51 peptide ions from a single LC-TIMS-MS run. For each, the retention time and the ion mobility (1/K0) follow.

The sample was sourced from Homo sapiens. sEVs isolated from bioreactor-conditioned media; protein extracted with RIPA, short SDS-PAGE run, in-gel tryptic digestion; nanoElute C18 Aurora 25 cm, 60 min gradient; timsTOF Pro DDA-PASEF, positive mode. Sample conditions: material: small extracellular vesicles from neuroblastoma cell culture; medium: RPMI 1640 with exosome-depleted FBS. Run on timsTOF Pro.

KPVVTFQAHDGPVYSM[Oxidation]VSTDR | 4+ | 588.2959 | 23.3 min | 0.873
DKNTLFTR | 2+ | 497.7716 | 14.3 min | 0.825
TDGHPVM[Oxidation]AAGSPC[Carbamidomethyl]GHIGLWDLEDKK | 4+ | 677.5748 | 27.5 min | 0.923
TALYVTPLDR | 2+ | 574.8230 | 30.1 min | 0.899
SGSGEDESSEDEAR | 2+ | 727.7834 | 9.0 min | 0.941
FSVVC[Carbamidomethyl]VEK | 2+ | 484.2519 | 23.3 min | 0.813
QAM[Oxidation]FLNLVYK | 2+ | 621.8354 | 37.8 min | 0.921
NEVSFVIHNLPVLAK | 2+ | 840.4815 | 43.9 min | 1.115
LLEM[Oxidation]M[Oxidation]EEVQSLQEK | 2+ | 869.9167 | 24.9 min | 1.060
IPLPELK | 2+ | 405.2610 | 30.6 min | 0.760
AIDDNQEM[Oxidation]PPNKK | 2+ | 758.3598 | 9.3 min | 0.999
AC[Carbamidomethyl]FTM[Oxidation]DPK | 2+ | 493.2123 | 11.5 min | 0.828
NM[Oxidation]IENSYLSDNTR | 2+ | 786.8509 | 20.6 min | 1.001
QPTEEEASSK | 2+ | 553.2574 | 8.8 min | 0.849
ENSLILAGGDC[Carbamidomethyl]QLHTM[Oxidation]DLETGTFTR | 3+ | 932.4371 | 37.5 min | 1.006
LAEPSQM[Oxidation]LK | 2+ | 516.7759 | 14.5 min | 0.837
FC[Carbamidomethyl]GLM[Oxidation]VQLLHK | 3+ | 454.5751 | 31.9 min | 0.772
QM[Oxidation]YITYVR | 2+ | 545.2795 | 21.5 min | 0.890
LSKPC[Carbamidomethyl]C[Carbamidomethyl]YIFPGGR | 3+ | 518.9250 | 26.0 min | 0.776
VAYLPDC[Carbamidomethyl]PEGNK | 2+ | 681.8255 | 22.1 min | 0.938
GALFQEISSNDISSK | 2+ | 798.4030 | 33.9 min | 1.033
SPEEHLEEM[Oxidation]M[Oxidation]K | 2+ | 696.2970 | 10.2 min | 0.962
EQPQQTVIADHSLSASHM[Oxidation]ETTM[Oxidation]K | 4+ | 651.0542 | 16.6 min | 0.905
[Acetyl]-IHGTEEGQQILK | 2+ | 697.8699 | 21.2 min | 1.035
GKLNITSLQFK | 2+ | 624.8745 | 28.8 min | 0.943
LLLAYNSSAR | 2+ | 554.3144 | 25.0 min | 0.872
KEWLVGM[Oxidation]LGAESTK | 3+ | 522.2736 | 27.9 min | 0.791
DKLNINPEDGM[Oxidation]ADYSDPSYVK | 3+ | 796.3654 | 28.2 min | 0.920
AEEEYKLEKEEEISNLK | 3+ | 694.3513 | 21.9 min | 0.905
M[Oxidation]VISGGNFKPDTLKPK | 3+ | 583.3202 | 20.2 min | 0.860
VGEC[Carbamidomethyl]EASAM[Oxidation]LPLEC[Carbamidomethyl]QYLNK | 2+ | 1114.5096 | 35.1 min | 1.209
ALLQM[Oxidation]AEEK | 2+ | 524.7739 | 16.3 min | 0.848
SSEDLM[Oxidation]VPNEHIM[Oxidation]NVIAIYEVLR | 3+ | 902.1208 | 49.3 min | 0.977
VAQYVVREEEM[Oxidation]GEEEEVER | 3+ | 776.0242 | 21.8 min | 0.971
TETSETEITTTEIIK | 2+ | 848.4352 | 29.3 min | 1.048
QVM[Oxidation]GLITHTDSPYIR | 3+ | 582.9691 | 25.8 min | 0.880
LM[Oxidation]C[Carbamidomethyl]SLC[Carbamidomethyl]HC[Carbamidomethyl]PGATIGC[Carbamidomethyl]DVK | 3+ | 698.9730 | 21.7 min | 0.865
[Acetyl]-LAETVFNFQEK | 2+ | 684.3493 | 41.4 min | 0.970
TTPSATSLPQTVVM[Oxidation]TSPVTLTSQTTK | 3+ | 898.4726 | 38.7 min | 1.101
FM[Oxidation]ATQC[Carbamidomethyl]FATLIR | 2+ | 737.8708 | 39.0 min | 0.976
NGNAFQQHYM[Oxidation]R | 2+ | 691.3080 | 10.6 min | 0.962
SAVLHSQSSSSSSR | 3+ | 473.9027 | 8.8 min | 0.751
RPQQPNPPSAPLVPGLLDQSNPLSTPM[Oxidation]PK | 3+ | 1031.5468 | 41.7 min | 1.054
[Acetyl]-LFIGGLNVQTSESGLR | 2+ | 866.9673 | 51.6 min | 1.067
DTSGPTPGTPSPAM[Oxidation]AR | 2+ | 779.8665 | 14.9 min | 0.995
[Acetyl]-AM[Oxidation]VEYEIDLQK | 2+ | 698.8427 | 33.0 min | 0.972
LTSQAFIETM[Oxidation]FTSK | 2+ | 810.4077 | 34.0 min | 1.041
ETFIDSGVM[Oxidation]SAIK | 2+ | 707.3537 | 31.4 min | 0.957
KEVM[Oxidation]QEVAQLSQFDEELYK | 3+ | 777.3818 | 38.2 min | 0.916
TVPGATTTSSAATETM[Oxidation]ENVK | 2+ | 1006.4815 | 18.0 min | 1.170
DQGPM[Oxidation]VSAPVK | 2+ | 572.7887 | 16.9 min | 0.865